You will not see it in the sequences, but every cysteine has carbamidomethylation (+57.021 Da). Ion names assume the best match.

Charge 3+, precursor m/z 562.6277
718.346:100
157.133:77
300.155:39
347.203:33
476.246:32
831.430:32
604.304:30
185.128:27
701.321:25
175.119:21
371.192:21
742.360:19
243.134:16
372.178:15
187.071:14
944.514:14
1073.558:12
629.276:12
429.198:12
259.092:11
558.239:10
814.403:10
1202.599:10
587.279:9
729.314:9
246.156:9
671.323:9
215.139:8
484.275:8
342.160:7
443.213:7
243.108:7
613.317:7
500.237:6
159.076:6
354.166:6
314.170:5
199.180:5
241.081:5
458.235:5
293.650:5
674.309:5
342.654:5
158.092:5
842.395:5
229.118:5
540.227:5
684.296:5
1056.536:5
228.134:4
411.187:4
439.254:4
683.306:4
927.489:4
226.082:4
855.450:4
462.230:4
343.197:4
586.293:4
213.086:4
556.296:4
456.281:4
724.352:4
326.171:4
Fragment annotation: y1 (175.119), y2 (246.156), y3 (347.203), y4 (476.246), y5 (604.304), y6 (718.346), y7 (831.430), y8 (944.514), y9 (1073.558), y10 (1202.599), b2 (185.128), b3 (300.155), b4 (371.192), b5 (484.275), b6 (613.317), b7 (742.360), b8 (855.450), y1-NH3 (158.092), y4-H2O (458.235), y5-H2O (586.293), y5-NH3 (587.279), y5-H2O^2 (293.650), y6-NH3 (701.321), y7-NH3 (814.403), y8-NH3 (927.489), y9-NH3 (1056.536), b7-H2O (724.352), a2 (157.133), a4 (343.197), a5 (456.281), internal DA-CO (159.076), internal DA (187.071), internal LE-CO (215.139), internal IN (228.134), internal ID (229.118), internal EE-H2O (241.081), internal NQ (243.108), internal LE (243.134), internal EE (259.092), internal ALE (314.170), internal LEE-H2O (354.166), internal LEE (372.178), internal DALE (429.198), internal ALEE (443.213)
Candidates:
#1 AIDALEELINQETAR: confident
Modified residues: none
Formula: C71H120N20O27
Monoisotopic mass: 1684.8632 Da
Precursor error: -1.1 ppm
Matched intensity: 86%
Bond coverage: 13 of 14
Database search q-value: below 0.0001
Source protein: Phosphate-specific transport system accessory protein PhoU (phoU, Q5LS18)
Protein positions: 56-70
Stretches of unproven order: A1-I2

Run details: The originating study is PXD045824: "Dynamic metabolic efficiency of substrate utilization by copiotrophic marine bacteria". The study covers Alteromonas macleodii and Ruegeria pomeroyi DSS-3. Conditions of this sample: strain: DSS-3; material: cells; medium: acetate. Protease: trypsin. Instrument of acquisition: Orbitrap Fusion.